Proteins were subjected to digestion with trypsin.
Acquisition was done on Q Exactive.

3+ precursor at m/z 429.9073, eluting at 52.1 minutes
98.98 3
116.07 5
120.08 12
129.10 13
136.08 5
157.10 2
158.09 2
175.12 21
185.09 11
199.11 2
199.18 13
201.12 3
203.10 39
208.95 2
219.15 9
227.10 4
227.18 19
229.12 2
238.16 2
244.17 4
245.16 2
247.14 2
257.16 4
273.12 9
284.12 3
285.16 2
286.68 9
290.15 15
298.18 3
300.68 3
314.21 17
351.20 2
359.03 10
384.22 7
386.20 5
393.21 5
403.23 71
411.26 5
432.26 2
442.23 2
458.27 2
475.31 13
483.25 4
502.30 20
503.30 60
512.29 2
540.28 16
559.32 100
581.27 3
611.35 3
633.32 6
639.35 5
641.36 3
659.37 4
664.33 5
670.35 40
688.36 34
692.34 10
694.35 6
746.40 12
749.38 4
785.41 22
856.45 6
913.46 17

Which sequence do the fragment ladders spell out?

The precursor m/z of 429.9073 at charge 3+ translates to a neutral mass of 1286.700 Da.

Beginning at water plus a proton (19.018), read the y ions from the C-terminus:
y1 175.12: +156.10 = R
y2 290.15: +115.03 = D
y3 403.23: +113.08 = L/I
y4 502.30: +99.07 = V
y5 559.32: +57.02 = G
y6 688.36: +129.04 = E
y7 785.41: +97.05 = P
y8 856.45: +71.04 = A
Beyond the last y ion, up to the whole peptide (MH+): 431.26 = an open gap

In the b series, reading runs from the N-terminus and begins at a proton (1.007):
b2 247.14: +246.13 = possibly F + V
b4 432.26: +185.12 = possibly G + K
b5 503.30: +71.04 = A

From these steps alone: <246.13><185.12>APEGVLDR. L = Leu or Ile.

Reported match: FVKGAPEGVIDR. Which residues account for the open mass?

- FV: calculated 246.137, observed 246.13
- KG: calculated 185.116, observed 185.12
Total: 1286.698 Da calculated, 1286.700 Da from the precursor.

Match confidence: almost certain
Fragment ions: 175.12 y(1), 290.15 y(2), 403.23 y(3), 502.30 y(4), 559.32 y(5), 688.36 y(6), 785.41 y(7), 393.21 y(7)++, 856.45 y(8), 247.14 b(2), 432.26 b(4), 503.30 b(5), 300.68 b(6)++, 158.09 y(1)-NH3, 273.12 y(2)-NH3, 386.20 y(3)-NH3, 670.35 y(6)-H2O, 512.29 y(10)-H2O++, 219.15 a(2), 129.10 internal GV-CO, 157.10 internal GV, 199.11 internal PE-CO, 201.12 internal ID-CO, 227.10 internal PE, 229.12 internal ID, 257.16 internal KGA, 284.12 internal PEG, 120.08 imm F